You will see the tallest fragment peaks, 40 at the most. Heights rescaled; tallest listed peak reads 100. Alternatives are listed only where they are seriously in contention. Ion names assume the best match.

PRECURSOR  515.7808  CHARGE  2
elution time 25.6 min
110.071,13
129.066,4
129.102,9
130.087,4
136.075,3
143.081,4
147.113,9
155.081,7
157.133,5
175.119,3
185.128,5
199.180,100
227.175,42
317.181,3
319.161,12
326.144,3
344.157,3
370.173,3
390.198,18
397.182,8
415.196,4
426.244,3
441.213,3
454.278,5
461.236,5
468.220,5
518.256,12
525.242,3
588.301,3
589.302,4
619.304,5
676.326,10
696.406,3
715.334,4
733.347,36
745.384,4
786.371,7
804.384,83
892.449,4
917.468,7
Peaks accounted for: {"y1 +K": 147.113, "y3 +GD": 319.161, "y4 +A": 390.198, "y5 +A": 461.236, "y6 +G": 518.256, "y7 +T": 619.304, "y8 +G": 676.326, "y9 +G": 733.347, "y10 +A": 804.384, "y11 +L": 917.468, "b2 +LL": 227.175, "y1-H2O": 129.102, "y1-NH3": 130.087, "y9-H2O": 715.334, "y10-H2O": 786.371, "a2": 199.180, "int. AG": 129.066, "int. AA": 143.081, "int. LA-CO": 157.133, "int. LA": 185.128}
Top hit: LLAGGTGAAGDK
ID confidence: almost certain, 99%
Could also be: none found
Modified residues: none | Elemental formula: C43H75N13O16 | Monoisotopic mass: 1029.5455 Da | Matched intensity: 82% | Bond coverage: 10 of 11 | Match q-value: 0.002 | From protein: Factor interacting with poly(A) polymerase 1 (Fip1, Q9VN31) | Protein's organism: Drosophila melanogaster | Measured neutral mass: 1029.547 Da | Cleavage: one end was not made by the enzyme

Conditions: Sample origin: Drosophila melanogaster. Digested with trypsin. Instrument used: Q Exactive. Fragmentation used: HCD.